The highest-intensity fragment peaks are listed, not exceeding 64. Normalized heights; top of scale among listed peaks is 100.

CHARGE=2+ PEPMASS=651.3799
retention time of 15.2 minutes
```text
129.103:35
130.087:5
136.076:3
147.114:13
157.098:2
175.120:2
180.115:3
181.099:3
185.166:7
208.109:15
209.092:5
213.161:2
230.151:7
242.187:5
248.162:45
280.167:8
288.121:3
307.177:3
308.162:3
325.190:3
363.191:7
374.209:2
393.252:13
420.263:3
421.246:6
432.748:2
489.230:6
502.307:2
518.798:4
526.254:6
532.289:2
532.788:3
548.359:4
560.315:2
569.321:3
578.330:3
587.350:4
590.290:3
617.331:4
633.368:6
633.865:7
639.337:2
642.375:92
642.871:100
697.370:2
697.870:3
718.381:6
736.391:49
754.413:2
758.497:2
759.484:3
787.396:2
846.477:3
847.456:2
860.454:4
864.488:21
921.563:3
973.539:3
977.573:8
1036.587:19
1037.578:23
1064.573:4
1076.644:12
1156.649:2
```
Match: QPVIKPLYDTK - very high
Error: +4.7 ppm; Intensity explained: 86%; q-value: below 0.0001; From protein: Molybdopterin oxidoreductase Fe4S4 domain protein (DEACI_1011, A0A8S0W260); Protein positions: 504-514; Residues the ladder does not order: none
Matched peaks:
642.871	p-NH3++
642.375	p-H2O++
736.391	y6+
248.162	y2+
129.103	y1-H2O+
1037.578	b9-NH3+
864.488	y7+
1036.587	b9-H2O+
208.109	b2-H2O+
147.114	y1+
1076.644	y9+
977.573	y8+
363.191	y3+
185.166	internal-VI-CO
230.151	y2-H2O+
421.246	b4-NH3+
526.254	y4+
718.381	y6-H2O+
242.187	internal-IK
130.087	y1-NH3+
209.092	b2-NH3+
587.350	y10++
548.359	b5-H2O+
518.798	b9-H2O++
759.484	b7-NH3+
590.290	internal-PLYDT
308.162	b3-NH3+
420.263	b4-H2O+
307.177	b3-H2O+
325.190	b3+
578.330	b10++
136.076	imm(Y)
569.321	b10-H2O++
921.563	b8-H2O+
846.477	y7-H2O+
847.456	y7-NH3+
432.748	y7++
213.161	internal-VI
374.209	internal-PLY
639.337	y5+
502.307	internal-KPLY
758.497	b7-H2O+

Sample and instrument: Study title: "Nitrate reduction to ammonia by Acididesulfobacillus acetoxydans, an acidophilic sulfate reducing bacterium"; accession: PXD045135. Organism(s): Acididesulfobacillus acetoxydans. The sample: strain: DSM 29876; material: cells; medium: anoxic basal medium with glycerol and yeast extract; time: mid-exponential phase; treatment: nitrate as electron acceptor (20 mM nitrate). The protease here was trypsin. MS2 spectra: HCD, acquired on Orbitrap Exploris 480.